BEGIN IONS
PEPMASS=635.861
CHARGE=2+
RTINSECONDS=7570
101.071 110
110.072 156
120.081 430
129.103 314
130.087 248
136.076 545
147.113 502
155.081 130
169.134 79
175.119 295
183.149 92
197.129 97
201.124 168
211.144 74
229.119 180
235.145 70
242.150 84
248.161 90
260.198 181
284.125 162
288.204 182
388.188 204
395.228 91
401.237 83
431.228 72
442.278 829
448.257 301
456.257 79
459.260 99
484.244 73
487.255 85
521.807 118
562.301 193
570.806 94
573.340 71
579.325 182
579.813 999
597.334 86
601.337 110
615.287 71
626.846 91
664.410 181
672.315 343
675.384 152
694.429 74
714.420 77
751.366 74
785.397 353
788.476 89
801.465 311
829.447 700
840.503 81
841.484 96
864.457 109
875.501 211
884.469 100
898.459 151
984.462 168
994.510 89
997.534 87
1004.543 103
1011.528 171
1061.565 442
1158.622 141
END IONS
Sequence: LDLQHGSLFLK [99%]
Mods: none; Calculated monoisotopic mass: 1269.7081 Da; Explained intensity: 30%; Cleavages seen: 7 of 10; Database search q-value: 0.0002; Peptide ends: one end was not made by the enzyme; Order not fixed by the main ion series: L3-Q4, G6-L8
Fragment ions: imm. Q = 101.071, imm. H = 110.072, imm. F = 120.081, y(1)-H2O = 129.103, y(1)-NH3 = 130.087, y(1) = 147.113, a(2) = 201.124, b(2) = 229.119, y(2) = 260.198, y(7)²⁺ = 401.237, y(8)-H2O²⁺ = 456.257, y(9)²⁺ = 521.807, y(10)-NH3²⁺ = 570.806, y(10)²⁺ = 579.325, y(6) = 664.410, y(7) = 801.465, b(8) = 864.457, b(9)-NH3 = 994.510, b(9) = 1011.528

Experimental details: Automated in-StageTip (PreOmics iST) lysis, reduction and alkylation at 95 °C, trypsin/LysC digestion; eukaryotic peptides fractionated into 8 high-pH reversed-phase fractions; nanoLC on uPAC micropillar columns, label-free DDA on Q Exactive HF-X. Recorded for this sample: organism: Gallus gallus; fraction: high-pH fraction 7. Proteins were subjected to digestion with trypsin. These are HCD spectra.